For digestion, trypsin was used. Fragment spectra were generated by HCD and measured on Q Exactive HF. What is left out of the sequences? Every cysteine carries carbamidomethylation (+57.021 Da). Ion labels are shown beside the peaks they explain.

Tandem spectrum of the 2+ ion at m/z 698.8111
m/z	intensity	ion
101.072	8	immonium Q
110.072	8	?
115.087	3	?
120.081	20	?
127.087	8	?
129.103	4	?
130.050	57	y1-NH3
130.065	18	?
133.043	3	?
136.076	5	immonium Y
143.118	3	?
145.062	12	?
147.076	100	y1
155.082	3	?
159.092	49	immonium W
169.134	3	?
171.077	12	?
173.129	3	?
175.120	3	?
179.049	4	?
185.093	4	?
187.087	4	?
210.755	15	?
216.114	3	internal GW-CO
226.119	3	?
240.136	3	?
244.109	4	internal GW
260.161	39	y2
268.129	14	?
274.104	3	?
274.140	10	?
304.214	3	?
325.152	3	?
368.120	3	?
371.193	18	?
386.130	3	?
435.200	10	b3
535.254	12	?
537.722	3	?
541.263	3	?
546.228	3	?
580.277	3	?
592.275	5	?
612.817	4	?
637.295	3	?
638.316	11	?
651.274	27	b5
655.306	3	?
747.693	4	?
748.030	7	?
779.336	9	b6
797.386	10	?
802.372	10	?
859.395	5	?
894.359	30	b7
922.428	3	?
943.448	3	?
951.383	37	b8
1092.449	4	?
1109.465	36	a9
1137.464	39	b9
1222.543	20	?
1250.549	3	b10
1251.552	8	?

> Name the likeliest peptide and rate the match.
1. RYDTDQDGWIQ, probability 0.99

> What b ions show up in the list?
b3, b5, b6, b7, b8, b9 and b10.

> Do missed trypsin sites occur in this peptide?
After R1; 1 in total.

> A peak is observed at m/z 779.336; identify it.
Ion b6 is the peak at m/z 779.336: the first 6 residues (RYDTDQ), charge 1+.